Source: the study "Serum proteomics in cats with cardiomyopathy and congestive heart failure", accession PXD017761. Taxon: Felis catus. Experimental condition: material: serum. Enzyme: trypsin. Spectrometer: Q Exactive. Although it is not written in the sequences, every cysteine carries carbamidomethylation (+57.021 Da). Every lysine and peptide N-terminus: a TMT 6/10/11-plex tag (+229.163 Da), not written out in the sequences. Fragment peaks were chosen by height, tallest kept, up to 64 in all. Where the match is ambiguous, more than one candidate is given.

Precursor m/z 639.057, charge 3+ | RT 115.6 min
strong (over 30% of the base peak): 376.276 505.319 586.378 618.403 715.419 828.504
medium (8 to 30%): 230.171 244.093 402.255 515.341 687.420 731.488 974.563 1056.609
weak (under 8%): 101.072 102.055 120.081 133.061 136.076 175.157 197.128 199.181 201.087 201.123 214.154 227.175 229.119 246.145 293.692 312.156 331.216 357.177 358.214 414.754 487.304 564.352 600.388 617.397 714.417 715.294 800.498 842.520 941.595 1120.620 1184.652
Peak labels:
y1 +K 376.276
y2 +E 505.319
y3 +I 618.403
y4 +I 731.488
b1 +T 331.216
b2 +A 402.255
b3 +I 515.341
b4 +A 586.378
b5 +E 715.419
b6 +I 828.504
b7 +I 941.595
b8 +D 1056.609
y2-H2O 487.304
y3-H2O 600.388
y5-NH3 842.520
a5 687.420
internal-II-CO 199.181
internal-AE 201.087
internal-ID-CO 201.123
internal-II 227.175
internal-ID 229.119
internal-DQ 244.093
internal-IDQ 357.177
imm. Q 101.072
imm. E 102.055
tag ion 230.171
Proposed peptide: TAIAEIIDQIIEK
Confidence in the match: 99%
Elemental formula: C81[13C]8H153N17[15N]2O26; Calculated monoisotopic mass: 1914.1443 Da; Explained intensity: 89%; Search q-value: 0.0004; From protein: Vitellogenin domain-containing protein (APOB, A0ABI7X5H2); Residues: 2191-2203